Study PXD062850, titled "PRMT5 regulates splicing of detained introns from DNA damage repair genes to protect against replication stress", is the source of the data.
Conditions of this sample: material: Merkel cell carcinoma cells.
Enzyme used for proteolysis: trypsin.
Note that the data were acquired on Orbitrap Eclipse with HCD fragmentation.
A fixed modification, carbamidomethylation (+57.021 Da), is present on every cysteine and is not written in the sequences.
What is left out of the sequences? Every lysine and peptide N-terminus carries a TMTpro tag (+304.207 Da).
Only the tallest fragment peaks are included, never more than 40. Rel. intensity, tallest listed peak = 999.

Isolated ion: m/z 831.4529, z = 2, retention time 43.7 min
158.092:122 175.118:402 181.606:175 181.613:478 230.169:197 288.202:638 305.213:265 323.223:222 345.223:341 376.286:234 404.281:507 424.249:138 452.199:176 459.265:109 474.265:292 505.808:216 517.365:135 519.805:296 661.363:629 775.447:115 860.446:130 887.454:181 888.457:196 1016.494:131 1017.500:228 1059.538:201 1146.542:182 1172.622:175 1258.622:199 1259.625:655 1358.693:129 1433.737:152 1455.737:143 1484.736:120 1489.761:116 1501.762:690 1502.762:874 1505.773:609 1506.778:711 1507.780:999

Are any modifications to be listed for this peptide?
The answer is no.

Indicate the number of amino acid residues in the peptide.
The peptide is 13 residues long.

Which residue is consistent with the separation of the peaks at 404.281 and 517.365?
Gap 113.084: leucine or isoleucine (L/I), residue mass 113.084.

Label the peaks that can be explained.
y1: 175.118
y2: 288.202
y3: 345.223
y4: 474.265
y9: 887.454
y10: 1016.494
y12: 1258.622
b1: 404.281
b2: 517.365
b4: 775.447
y1-NH3: 158.092
a1: 376.286
cleaved tag: 305.213
y9 iso1: 888.457

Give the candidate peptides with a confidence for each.
1. VLEEAAAAEEGLR (prob. 99%)

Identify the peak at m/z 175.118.
The peak at m/z 175.118 comes from y1, that is, the last residue (R), charge 1+.

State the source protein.
Death-associated protein kinase 3 (DAPK3, O43293), residues 328 to 340.

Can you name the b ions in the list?
b1, b2 and b4.

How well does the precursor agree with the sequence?
Computed m/z 831.4551, giving -2.7 ppm error.